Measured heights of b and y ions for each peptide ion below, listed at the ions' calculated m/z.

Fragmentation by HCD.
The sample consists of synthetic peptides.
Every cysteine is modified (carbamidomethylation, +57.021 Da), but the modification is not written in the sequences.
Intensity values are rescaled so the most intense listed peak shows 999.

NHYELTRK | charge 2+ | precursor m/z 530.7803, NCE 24
147.11 182 y1
252.11 818 b2
415.17 182 b3
457.73 182 b7^2
473.76 363 y7^2
646.39 272 y5
809.45 999 y6

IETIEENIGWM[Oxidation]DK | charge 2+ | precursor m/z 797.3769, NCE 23
147.11 60 y1
243.13 969 b2
262.14 180 y2
344.18 729 b3
409.18 360 y3
457.27 160 b4
569.25 60 y9^2
586.31 140 b5
595.25 230 y4
625.79 50 y10^2
652.28 999 y5
676.31 410 y11^2
715.35 80 b6
740.83 100 y12^2
765.36 280 y6
829.39 130 b7
879.40 320 y7
942.48 180 b8
999.50 40 b9
1008.45 420 y8
1137.49 769 y9
1185.58 30 b10
1250.57 220 y10
1332.61 20 b11
1351.62 460 y11
1447.64 10 b12
1480.66 40 y12

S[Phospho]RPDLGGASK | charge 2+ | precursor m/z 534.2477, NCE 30
147.11 629 y1
234.14 749 y2
305.18 90 y3
324.11 240 b2
362.20 90 y4
372.70 150 y8^2
419.22 150 y5
450.75 450 y9^2
532.31 849 y6
536.19 150 b4
647.34 70 y7
744.39 999 y8
763.31 120 b7
834.35 260 b8
921.38 170 b9

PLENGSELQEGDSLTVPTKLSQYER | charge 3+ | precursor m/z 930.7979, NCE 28
175.12 104 y1
211.14 221 b2
304.16 13 y2
340.19 156 b3
454.23 65 b4
462.25 39 y7^2
561.30 337 y9^2
598.28 26 b6
610.84 104 y10^2
661.36 26 y11^2
682.32 117 y5
717.90 26 y12^2
727.33 65 b7
761.42 65 y13^2
795.40 130 y6
818.93 26 y14^2
840.41 91 b8
847.44 117 y15^2
911.96 130 y16^2
923.49 65 y7
968.47 91 b9
975.99 104 y17^2
998.50 26 b19^2
1024.54 65 y8
1032.53 130 y18^2
1097.06 91 y19^2
1097.51 117 b10
1121.59 999 y9
1140.57 52 y20^2
1154.53 26 b11
1169.08 143 y21^2
1220.66 104 y10
1226.10 195 y22^2
1269.56 65 b12
1290.62 195 y23^2
1321.71 130 y11
1347.17 39 y24^2
1356.59 52 b13
1434.80 26 y12
1521.83 26 y13

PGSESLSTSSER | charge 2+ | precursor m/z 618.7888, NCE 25
155.08 240 b2
175.12 110 y1
242.11 190 b3
304.16 30 y2
371.16 490 b4
391.19 80 y3
458.19 160 b5
478.23 180 y4
541.75 30 y10^2
571.27 240 b6
579.27 280 y5
658.30 90 b7
666.31 999 y6
759.35 40 b8
779.39 360 y7
866.42 579 y8
995.46 150 y9
1062.46 40 b11
1082.50 260 y10
1139.52 300 y11

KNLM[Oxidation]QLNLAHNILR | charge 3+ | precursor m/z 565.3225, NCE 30
175.12 368 y1
243.15 53 b2
288.20 105 y2
316.17 53 b5^2
326.70 473 y5^2
356.23 53 b3
362.22 210 y6^2
401.29 158 y3
418.76 158 y7^2
429.73 105 b7^2
475.78 105 y8^2
486.27 158 b8^2
515.33 526 y4
532.32 105 y9^2
590.32 158 b10^2
596.35 105 y10^2
631.32 158 b5
647.34 158 b11^2
652.39 999 y5
669.87 158 y11^2
703.88 53 b12^2
723.43 578 y6
726.41 263 y12^2
744.41 105 b6
783.43 526 y13^2
836.51 210 y7
858.45 315 b7
950.55 263 y8
971.53 105 b8
1042.57 158 b9
1063.64 53 y9

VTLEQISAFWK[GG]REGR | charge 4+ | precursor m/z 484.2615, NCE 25
201.12 100 b2
315.84 10 y6^3
364.86 30 y7^3
388.54 20 y8^3
417.55 40 y9^3
455.25 30 y10^3
473.25 100 y6^2
497.93 20 y11^3
540.95 30 y12^3
546.79 240 y7^2
571.31 170 b5
578.64 130 y13^3
582.31 420 y8^2
612.32 100 y14^3
625.82 999 y9^2
682.37 240 y10^2
684.39 40 b6
709.38 20 b11^2
746.39 250 y11^2
810.92 270 y12^2

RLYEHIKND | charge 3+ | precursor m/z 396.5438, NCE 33
134.04 200 y1
248.09 60 y2
270.19 330 b2
313.67 50 y5^2
350.18 569 b5^2
376.18 160 y3
406.72 70 b6^2
433.26 420 b3
470.77 90 b7^2
489.27 70 y4
527.79 30 b8^2
562.30 999 b4
626.33 30 y5
699.36 599 b5
812.44 130 b6

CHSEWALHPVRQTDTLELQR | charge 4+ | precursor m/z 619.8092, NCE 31
175.12 60 y1
298.10 160 b2
416.26 40 y3
485.94 20 y12^3
511.22 60 b8^2
531.62 100 y13^3
545.30 80 y4
573.27 40 b14^3
655.02 40 y16^3
658.39 40 y5
687.66 30 b17^3
698.04 10 y17^3
700.25 10 b5
727.05 140 y18^3
728.40 999 y12^2
759.44 90 y6
771.29 130 b6
772.73 10 y19^3
796.93 160 y13^2
853.47 60 y14^2
884.37 130 b7
888.99 30 y15^2

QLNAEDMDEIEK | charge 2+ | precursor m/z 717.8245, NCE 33
147.11 421 y1
242.15 491 b2
276.16 526 y2
356.19 175 b3
389.24 421 y3
427.23 53 b4
518.28 421 y4
540.23 18 y9^2
633.31 386 y5
764.35 491 y6
879.38 999 y7
1008.42 754 y8
1079.46 543 y9
1193.50 911 y10
1306.58 88 y11

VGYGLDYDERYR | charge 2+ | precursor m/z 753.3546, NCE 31
157.10 40 b2
175.12 210 y1
320.16 50 b3
338.18 130 y2
377.18 100 b4
451.21 999 y6^2
490.27 40 b5
494.28 180 y3
508.73 80 y7^2
565.27 40 y8^2
593.78 170 y9^2
605.29 170 b6
623.33 440 y4
666.30 20 b11^2
675.31 290 y10^2
703.82 340 y11^2
738.35 60 y5
768.36 10 b7
883.38 150 b8
901.42 200 y6
1012.43 20 b9
1016.44 50 y7
1168.53 70 b10
1186.55 30 y9
1331.59 40 b11
1349.61 50 y10